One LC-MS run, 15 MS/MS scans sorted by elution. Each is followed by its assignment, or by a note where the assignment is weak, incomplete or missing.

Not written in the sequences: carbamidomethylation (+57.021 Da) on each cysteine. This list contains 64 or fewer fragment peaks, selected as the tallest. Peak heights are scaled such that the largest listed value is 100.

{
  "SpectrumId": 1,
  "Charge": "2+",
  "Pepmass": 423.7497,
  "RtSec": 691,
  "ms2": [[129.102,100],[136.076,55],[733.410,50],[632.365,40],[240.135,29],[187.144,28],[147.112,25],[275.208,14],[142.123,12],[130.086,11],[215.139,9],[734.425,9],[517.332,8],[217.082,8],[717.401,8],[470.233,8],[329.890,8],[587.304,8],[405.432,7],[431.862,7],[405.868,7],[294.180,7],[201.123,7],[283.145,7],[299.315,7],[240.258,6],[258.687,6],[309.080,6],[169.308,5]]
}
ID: ITDEKIK - 0.85
Precursor error: -1.2 ppm
Protein's organism: Dictyostelium discoideum
Stretches of unproven order: E4-K5
Fragment annotation: y1-H2O at 129.102, y1-NH3 at 130.086, y1 at 147.112, a2 at 187.144, b2 at 215.139, y4 at 517.332, b5 at 587.304, y5 at 632.365, y6 at 733.410

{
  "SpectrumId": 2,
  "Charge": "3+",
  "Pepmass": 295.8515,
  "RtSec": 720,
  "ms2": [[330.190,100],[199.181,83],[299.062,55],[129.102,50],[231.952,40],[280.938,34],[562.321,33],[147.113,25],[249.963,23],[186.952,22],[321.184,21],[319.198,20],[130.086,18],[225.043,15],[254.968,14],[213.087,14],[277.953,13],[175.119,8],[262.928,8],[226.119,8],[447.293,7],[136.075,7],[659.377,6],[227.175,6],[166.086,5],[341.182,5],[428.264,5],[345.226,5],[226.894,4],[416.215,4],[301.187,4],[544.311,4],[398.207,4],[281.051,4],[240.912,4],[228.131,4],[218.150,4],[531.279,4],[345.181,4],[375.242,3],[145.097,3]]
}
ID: IIPDKTAK - 0.99
Precursor error: -0.5 ppm
Protein's organism: Dictyostelium discoideum
Stretches of unproven order: none
Fragment annotation: y1-H2O at 129.102, y1-NH3 at 130.086, y1 at 147.113, a2 at 199.181, int(PD) at 213.087, y2 at 218.150, b2 at 227.175, y3-H2O at 301.187, y3 at 319.198, y6-H2O++ at 321.184, y6++ at 330.190, int(PDK) at 341.182, int(DKTA) at 416.215, y4 at 447.293, y5-H2O at 544.311, y5 at 562.321, y6 at 659.377

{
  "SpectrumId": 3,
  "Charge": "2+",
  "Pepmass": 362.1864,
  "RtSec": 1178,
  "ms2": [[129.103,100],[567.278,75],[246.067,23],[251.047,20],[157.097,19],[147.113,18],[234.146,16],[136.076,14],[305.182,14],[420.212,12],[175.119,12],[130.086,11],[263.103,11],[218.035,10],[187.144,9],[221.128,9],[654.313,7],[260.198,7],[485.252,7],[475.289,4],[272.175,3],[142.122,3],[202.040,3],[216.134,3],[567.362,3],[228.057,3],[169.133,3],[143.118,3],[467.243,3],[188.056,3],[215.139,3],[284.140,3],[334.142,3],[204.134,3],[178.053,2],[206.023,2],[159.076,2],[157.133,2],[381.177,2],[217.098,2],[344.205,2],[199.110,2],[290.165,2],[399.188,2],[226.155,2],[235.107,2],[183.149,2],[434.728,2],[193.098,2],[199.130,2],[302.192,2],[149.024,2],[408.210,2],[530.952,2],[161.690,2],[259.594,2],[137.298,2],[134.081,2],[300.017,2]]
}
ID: GVFDASK - 0.85
Precursor error: -2.3 ppm
Protein's organism: Dictyostelium discoideum
Stretches of unproven order: G1-V2
Fragment annotation: a2 at 129.103, y1-NH3 at 130.086, y1 at 147.113, b2 at 157.097, int(AS) at 159.076, y2-H2O at 216.134, y2 at 234.146, int(FD-CO) at 235.107, int(FD) at 263.103, y5++ at 284.140, y3 at 305.182, int(FDA) at 334.142, y4 at 420.212, y5 at 567.278

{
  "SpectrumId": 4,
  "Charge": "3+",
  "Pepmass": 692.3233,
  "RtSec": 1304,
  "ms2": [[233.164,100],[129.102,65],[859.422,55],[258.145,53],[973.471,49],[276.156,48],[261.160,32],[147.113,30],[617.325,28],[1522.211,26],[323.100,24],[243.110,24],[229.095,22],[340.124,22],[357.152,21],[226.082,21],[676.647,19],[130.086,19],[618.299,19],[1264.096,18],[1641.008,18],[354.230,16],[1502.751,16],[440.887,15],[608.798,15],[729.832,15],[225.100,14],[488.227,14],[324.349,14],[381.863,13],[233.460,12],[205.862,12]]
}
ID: FLENNQNNQNNQNNIEK - 0.90
Precursor error: +0.8 ppm
Protein's organism: Dictyostelium discoideum
Stretches of unproven order: F1-L2, E3-N5, Q6-Q9, N11-Q12, N13-I15
Fragment annotation: y1-H2O at 129.102, y1-NH3 at 130.086, y1 at 147.113, int(NN) at 229.095, a2 at 233.164, int(NQ) at 243.110, y2-H2O at 258.145, b2 at 261.160, y2 at 276.156, int(NNQ) at 357.152, y5 at 617.325, b5 at 618.299, y7 at 859.422, y8 at 973.471

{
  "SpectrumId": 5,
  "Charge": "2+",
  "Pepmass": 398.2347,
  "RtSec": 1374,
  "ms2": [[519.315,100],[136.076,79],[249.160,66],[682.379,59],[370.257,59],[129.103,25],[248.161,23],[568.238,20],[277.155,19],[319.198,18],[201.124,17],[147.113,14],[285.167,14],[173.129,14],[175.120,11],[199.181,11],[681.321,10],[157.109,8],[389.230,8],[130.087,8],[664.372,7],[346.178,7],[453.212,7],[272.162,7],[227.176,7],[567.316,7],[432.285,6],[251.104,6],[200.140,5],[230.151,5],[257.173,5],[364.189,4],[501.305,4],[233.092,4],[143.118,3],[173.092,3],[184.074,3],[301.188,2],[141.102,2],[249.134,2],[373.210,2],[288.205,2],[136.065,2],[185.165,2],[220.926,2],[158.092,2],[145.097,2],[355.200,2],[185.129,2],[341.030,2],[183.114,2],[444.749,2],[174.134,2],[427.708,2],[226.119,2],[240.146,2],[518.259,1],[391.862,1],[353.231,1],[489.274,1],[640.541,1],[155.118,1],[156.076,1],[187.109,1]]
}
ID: IYSLATK - 0.98
Precursor error: +1.3 ppm
Protein's organism: Dictyostelium discoideum
Stretches of unproven order: none
Fragment annotation: y1-H2O at 129.103, y1-NH3 at 130.087, Y immonium at 136.076, int(AT-CO) at 145.097, y1 at 147.113, int(AT) at 173.092, int(SL-CO) at 173.129, int(SL-CO) 13C at 174.134, int(SL-H2O) at 183.114, int(LA) at 185.129, int(SL) at 201.124, y2-H2O at 230.151, int(YS-H2O) at 233.092, y2 at 248.161, a2 at 249.160, int(YS) at 251.104, int(SLA) at 272.162, b2 at 277.155, y3-H2O at 301.188, y3 at 319.198, b3-H2O at 346.178, b3 at 364.189, int(SLAT) at 373.210, precursor-H2O++ at 389.230, y4 at 432.285, y5-H2O at 501.305, y5 at 519.315, y6-H2O at 664.372, y6 at 682.379

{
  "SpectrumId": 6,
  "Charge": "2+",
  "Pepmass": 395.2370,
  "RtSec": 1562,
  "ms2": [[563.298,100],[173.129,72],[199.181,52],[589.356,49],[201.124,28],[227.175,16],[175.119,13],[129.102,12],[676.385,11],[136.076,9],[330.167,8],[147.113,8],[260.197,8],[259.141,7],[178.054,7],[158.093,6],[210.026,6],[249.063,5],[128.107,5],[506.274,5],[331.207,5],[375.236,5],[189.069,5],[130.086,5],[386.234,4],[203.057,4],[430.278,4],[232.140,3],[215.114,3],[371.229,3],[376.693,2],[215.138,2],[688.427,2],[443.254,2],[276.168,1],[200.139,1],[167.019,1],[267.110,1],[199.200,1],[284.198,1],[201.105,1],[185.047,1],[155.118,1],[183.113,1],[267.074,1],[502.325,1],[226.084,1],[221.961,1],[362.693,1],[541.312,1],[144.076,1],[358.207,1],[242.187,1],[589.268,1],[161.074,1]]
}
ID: LIGMVTR - 0.95
Precursor error: +2.0 ppm
Protein's organism: Dictyostelium discoideum
Stretches of unproven order: none
Fragment annotation: y1-NH3 at 158.093, int(GM-CO) at 161.074, int(VT-CO) at 173.129, y1 at 175.119, int(VT-H2O) at 183.113, int(GM) at 189.069, a2 at 199.181, int(VT) at 201.124, b2 at 227.175, y2-NH3 at 259.141, y2 at 276.168, b3 at 284.198, y3-NH3 at 358.207, y3 at 375.236, precursor-H2O++ at 386.234, y4 at 506.274, y5 at 563.298, y6 at 676.385

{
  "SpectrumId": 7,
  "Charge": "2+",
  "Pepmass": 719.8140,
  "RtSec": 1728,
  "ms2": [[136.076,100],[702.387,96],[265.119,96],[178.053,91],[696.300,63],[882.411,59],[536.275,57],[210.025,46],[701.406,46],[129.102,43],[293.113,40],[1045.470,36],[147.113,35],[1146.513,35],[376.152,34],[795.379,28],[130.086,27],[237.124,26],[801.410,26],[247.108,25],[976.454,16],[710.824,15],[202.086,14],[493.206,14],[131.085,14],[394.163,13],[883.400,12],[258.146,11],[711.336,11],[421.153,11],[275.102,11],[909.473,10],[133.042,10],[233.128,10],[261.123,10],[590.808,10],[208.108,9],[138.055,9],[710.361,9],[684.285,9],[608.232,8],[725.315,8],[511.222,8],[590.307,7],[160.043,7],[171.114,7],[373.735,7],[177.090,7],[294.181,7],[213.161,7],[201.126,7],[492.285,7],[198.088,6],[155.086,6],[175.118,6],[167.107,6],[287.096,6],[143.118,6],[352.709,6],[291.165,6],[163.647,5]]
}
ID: EYTYSVCPYEK - 0.99
Precursor error: +0.8 ppm
Protein's organism: Dictyostelium discoideum
Stretches of unproven order: E1-Y2, P8-E10
Fragment annotation: y1-H2O at 129.102, y1-NH3 at 130.086, C(cam) immonium at 133.042, Y immonium at 136.076, y1 at 147.113, int(PY-CO) at 233.128, y2-H2O at 258.146, int(PY) at 261.123, a2 at 265.119, b2-H2O at 275.102, b2 at 293.113, b3-H2O at 376.152, b3 at 394.163, int(CPY) at 421.153, y4 at 536.275, y5 at 696.300, b6-H2O at 725.315, y6 at 795.379, y7 at 882.411, y8 at 1045.470, y9 at 1146.513

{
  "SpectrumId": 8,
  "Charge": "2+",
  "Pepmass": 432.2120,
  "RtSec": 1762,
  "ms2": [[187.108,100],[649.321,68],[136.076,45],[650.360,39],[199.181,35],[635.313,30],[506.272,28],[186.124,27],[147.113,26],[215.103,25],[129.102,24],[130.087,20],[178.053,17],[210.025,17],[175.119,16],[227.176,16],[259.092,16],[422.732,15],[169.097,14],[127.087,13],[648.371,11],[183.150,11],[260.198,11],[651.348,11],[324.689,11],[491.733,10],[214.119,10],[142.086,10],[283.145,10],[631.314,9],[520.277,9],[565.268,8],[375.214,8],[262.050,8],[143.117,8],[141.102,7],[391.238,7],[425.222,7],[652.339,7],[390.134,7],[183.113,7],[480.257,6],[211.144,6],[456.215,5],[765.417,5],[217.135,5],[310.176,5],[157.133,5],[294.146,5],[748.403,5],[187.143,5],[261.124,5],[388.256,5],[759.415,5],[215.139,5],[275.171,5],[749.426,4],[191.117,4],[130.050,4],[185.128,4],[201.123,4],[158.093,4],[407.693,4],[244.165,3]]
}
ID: DVEEMLK - 0.98
Precursor error: -1.4 ppm
Protein's organism: Dictyostelium discoideum
Stretches of unproven order: D1-V2
Fragment annotation: y1-H2O at 129.102, y1-NH3 at 130.087, y1 at 147.113, a2 at 187.108, b2 at 215.103, y2 at 260.198, int(EEM) at 390.134, y3 at 391.238, y4 at 520.277, y5-H2O at 631.314, y5 at 649.321

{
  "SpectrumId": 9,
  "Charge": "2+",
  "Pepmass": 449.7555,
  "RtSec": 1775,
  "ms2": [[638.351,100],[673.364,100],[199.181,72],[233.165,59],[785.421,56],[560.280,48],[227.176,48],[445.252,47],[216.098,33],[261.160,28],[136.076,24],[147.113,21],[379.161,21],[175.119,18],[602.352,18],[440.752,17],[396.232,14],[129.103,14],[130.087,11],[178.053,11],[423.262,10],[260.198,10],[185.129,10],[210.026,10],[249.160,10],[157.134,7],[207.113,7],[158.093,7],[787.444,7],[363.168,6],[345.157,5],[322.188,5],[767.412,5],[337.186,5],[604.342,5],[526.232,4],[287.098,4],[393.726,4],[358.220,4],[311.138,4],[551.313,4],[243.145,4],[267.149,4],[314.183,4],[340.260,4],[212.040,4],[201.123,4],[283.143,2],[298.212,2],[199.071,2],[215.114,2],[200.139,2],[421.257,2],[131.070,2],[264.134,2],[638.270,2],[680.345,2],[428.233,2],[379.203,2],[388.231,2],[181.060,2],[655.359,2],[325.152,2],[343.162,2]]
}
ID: IFSQYIK - 0.95
Precursor error: +0.5 ppm
Protein's organism: Dictyostelium discoideum
Stretches of unproven order: S3-Q4
Fragment annotation: y1-H2O at 129.103, y1-NH3 at 130.087, Y immonium at 136.076, y1 at 147.113, a2 at 233.165, y2 at 260.198, b2 at 261.160, int(FSQ-H2O) at 345.157, int(FSQ) at 363.168, int(SQY) at 379.161, y3 at 423.262, precursor-H2O++ at 440.752, int(FSQY) at 526.232, y5 at 638.351, y6-H2O at 767.412, y6 at 785.421
Probably co-isolated: LLLDGGGVR, 2+, precursor 450.27. Ions: y1 at 175.119, b2 at 227.176, b3 at 340.260, y4 at 388.231, y5 at 445.252, y6 at 560.280, y7 at 673.364

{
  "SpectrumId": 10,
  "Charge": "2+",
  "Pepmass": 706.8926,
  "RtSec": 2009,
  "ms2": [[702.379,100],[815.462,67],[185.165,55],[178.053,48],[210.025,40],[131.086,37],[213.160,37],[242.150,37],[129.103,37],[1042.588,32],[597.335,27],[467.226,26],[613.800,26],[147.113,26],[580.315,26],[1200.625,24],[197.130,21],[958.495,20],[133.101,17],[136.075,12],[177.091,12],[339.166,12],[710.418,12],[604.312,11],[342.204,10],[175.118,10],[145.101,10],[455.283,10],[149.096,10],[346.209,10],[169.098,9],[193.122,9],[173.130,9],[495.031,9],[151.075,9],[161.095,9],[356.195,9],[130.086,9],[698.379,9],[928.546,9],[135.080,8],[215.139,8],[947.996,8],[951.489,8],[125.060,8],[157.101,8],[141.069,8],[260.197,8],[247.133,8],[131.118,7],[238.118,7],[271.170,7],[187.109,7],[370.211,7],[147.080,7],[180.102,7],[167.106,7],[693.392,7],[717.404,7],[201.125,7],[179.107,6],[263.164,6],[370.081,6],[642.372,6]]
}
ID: IVEINNNLENLK - 0.60
Fragment annotation: y1-H2O at 129.103, y1-NH3 at 130.086, y1 at 147.113, a2 at 185.165, b2 at 213.160, y2 at 260.197, b3 at 342.204, b4 at 455.283, precursor-NH3++ at 698.379, y8 at 958.495, y10 at 1200.625

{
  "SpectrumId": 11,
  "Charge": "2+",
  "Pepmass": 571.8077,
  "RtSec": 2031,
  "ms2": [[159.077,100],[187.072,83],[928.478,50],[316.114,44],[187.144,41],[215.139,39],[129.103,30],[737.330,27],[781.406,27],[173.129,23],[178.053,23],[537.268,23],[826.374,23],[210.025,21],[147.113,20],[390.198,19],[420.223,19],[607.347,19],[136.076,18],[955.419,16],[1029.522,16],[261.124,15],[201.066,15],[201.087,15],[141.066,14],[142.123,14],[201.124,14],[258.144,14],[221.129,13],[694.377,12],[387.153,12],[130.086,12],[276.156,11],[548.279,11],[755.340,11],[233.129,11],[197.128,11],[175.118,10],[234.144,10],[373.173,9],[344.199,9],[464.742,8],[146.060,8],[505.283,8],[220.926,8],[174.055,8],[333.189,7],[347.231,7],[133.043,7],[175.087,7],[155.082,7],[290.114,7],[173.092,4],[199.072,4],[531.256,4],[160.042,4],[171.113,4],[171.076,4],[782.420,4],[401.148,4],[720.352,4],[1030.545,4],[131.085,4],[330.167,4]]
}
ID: ITFSSPYISK - 0.99
Precursor error: -0.9 ppm
Protein's organism: Dictyostelium discoideum
Stretches of unproven order: P6-Y7
Fragment annotation: y1-H2O at 129.103, y1-NH3 at 130.086, Y immonium at 136.076, y1 at 147.113, a2 at 187.144, b2-H2O at 197.128, b2 at 215.139, y2 at 234.144, b3-H2O at 344.199, y3 at 347.231, y8++ at 464.742, y5 at 607.347, y6 at 694.377, y7 at 781.406, y8 at 928.478, y9 at 1029.522

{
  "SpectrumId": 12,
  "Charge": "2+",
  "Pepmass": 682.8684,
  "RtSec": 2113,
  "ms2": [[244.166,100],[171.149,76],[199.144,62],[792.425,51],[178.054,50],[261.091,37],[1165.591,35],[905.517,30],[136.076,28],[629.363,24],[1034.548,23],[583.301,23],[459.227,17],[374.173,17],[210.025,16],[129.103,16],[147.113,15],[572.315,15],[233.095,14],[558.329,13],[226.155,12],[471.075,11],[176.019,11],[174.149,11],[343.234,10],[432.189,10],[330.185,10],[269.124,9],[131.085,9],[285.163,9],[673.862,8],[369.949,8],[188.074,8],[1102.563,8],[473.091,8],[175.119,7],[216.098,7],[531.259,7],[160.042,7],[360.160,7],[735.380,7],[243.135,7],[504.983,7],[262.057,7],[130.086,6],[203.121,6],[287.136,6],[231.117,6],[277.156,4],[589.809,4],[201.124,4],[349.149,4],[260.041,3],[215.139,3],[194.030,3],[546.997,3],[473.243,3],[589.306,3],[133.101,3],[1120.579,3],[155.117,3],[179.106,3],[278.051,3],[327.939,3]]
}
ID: unidentified

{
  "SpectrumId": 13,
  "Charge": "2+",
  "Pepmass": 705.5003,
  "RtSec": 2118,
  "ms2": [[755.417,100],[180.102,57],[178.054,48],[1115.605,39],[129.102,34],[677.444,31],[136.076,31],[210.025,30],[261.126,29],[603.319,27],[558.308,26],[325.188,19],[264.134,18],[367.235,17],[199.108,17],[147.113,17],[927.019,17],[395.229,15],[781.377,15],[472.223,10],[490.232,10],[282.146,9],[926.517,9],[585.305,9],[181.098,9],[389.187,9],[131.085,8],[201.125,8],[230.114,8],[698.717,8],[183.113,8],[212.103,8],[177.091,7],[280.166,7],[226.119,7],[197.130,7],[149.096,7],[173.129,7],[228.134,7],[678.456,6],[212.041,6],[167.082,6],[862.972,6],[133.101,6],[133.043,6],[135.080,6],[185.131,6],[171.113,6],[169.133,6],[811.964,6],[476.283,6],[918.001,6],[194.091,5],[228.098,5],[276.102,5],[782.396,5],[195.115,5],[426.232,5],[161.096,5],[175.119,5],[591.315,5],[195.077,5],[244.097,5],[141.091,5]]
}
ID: unknown

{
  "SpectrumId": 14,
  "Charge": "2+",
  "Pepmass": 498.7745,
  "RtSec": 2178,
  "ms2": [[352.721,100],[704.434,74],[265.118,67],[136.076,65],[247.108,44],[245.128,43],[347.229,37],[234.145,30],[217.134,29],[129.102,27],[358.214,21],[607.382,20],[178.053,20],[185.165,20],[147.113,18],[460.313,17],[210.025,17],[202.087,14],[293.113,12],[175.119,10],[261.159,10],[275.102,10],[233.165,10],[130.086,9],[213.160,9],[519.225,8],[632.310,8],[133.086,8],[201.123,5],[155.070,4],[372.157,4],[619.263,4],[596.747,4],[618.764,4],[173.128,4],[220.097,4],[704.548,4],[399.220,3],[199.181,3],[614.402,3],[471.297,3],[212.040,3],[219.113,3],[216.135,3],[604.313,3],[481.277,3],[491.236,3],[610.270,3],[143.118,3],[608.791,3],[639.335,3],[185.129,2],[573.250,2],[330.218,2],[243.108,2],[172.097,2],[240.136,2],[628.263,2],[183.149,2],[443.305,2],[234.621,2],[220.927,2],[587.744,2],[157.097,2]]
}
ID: EYPFIISK - 0.98
Precursor error: +1.7 ppm
Protein's organism: Dictyostelium discoideum
Stretches of unproven order: E1-Y2
Fragment annotation: y1-H2O at 129.102, y1-NH3 at 130.086, Y immonium at 136.076, y1 at 147.113, int(IS-CO) at 173.128, int(IS) at 201.123, y2-H2O at 216.135, int(PF-CO) at 217.134, int(FI-CO) at 233.165, y2 at 234.145, int(PF) at 245.128, int(FI) at 261.159, a2 at 265.118, b2-H2O at 275.102, b2 at 293.113, y3 at 347.229, y6++ at 352.721, int(PFI) at 358.214, b3-H2O at 372.157, y4 at 460.313, int(PFII) at 471.297, b4-H2O at 519.225, y5 at 607.382, b5-H2O at 632.310, y6 at 704.434

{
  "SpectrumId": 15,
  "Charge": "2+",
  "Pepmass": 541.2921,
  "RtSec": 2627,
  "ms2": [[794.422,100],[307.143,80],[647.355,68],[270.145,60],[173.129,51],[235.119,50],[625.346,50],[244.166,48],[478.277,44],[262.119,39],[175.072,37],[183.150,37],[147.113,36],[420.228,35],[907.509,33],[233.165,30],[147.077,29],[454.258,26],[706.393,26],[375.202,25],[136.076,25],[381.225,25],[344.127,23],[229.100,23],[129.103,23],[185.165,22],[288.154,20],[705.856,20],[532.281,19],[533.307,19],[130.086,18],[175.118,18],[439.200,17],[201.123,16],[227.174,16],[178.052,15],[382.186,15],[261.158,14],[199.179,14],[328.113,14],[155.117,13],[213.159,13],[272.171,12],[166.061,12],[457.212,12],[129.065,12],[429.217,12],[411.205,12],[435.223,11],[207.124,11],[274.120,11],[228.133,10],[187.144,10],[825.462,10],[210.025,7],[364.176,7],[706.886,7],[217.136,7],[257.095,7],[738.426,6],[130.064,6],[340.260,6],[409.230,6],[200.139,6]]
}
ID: SSLFNLLCK - 0.90
Precursor error: +5.4 ppm
Protein's organism: Dictyostelium discoideum
Stretches of unproven order: none
Fragment annotation: y1-H2O at 129.103, y1-NH3 at 130.086, a2 at 147.077, y1 at 147.113, b2 at 175.072, b3-H2O at 270.145, b3 at 288.154, y2 at 307.143, int(LFN) at 375.202, y3 at 420.228, b4 at 435.223, y7++ at 454.258, precursor-H2O++ at 532.281, y4 at 533.307, y5 at 647.355, y6 at 794.422, y7 at 907.509

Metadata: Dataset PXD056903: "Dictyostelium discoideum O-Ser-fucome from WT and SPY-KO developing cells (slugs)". The origin of the sample is Dictyostelium discoideum. Recorded for this sample: strain: AX3; genotype: wild type; treatment: immunoprecipitation with anti-O-Ser-fucose antibody; extract: anti-FOS immunoprecipitate. enzyme=trypsin. Setup: Q Exactive Plus, HCD.